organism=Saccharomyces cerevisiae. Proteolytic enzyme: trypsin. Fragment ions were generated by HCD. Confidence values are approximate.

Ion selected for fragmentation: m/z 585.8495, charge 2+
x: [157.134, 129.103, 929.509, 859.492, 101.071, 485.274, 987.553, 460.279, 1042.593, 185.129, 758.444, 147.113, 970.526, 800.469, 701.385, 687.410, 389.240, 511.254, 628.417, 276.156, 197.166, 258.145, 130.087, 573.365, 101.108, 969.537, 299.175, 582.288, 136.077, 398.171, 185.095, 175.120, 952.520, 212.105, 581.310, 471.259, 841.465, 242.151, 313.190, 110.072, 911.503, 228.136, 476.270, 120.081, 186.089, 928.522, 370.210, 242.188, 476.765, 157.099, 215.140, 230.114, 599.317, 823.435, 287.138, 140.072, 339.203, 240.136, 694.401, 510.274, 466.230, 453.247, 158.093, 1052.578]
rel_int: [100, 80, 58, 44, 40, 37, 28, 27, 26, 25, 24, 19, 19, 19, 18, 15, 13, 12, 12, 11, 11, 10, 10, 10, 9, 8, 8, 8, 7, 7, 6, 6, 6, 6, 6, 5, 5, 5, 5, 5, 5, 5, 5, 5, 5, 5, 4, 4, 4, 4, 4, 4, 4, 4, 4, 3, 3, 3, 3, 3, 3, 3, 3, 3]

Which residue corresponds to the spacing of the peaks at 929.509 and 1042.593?
The residue matching the gap of 113.084 is leucine or isoleucine (L/I), residue mass 113.084.

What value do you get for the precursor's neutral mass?
1169.684 Da [(m/z − 1.00728) × 2].

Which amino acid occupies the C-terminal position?
R, that is, arginine.

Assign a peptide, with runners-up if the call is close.
KIEGDVIQLR 0.99

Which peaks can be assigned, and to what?
929.509 is y8+, 101.071 is imm. Q, 1042.593 is y9+, 800.469 is y7+, 628.417 is y5+, 101.108 is a1+, 175.120 is y1+, 911.503 is y8-H2O+, 242.188 is b2+, 158.093 is y1-NH3+